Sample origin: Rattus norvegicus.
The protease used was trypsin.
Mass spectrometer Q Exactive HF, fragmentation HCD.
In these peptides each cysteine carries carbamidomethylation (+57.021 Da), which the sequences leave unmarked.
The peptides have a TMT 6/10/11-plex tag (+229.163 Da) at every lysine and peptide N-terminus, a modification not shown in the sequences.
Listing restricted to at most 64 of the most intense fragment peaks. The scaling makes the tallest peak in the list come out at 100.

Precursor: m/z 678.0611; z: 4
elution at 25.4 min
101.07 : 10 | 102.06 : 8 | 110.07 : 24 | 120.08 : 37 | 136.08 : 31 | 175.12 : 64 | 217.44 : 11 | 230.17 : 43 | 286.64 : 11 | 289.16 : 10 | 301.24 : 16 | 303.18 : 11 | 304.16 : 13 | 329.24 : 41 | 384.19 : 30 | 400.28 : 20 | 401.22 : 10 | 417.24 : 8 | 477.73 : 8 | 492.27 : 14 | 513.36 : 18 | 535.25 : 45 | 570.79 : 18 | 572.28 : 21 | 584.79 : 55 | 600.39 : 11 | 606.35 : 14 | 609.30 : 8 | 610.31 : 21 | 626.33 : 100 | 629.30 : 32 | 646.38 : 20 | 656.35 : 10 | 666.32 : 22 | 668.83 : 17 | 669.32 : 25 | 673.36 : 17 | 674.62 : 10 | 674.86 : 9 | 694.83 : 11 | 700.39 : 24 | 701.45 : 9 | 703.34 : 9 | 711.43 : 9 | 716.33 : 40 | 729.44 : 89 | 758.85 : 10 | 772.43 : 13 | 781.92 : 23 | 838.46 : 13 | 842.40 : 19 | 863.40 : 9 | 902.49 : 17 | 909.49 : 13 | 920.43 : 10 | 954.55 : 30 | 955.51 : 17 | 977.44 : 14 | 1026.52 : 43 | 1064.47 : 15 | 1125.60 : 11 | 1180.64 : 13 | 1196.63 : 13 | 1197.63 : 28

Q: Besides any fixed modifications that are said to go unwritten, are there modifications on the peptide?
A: No reportable modification.

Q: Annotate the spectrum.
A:
| m/z | ion |
|---|---|
| 175.12 | y(1) |
| 289.16 | y(2) |
| 572.28 | y(5) |
| 286.64 | y(5)(2+) |
| 629.30 | y(6) |
| 716.33 | y(7) |
| 863.40 | y(8) |
| 920.43 | y(9) |
| 977.44 | y(10) |
| 1064.47 | y(11) |
| 610.31 | b(3) |
| 535.25 | b(8)(2+) |
| 584.79 | b(9)(2+) |
| 666.32 | b(10)(2+) |
| 694.83 | b(11)(2+) |
| 758.85 | b(12)(2+) |
| 101.07 | immonium Q |
| 102.06 | immonium E |
| 110.07 | immonium H |
| 120.08 | immonium F |
| 136.08 | immonium Y |
| 230.17 | tag ion |

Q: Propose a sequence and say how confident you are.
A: QDHPSSMGVYGQESGGFSGPGENR [firm]
Apparently also in the isolation window: VALSEPQPER (2+), giving y(2) 304.16, b(2) 400.28, y(3) 401.22, b(3) 513.36, b(4) 600.39, y(5) 626.33, b(5) 729.44, y(7) 842.40, b(7) 954.55, y(9) 1026.52, b(9) 1180.64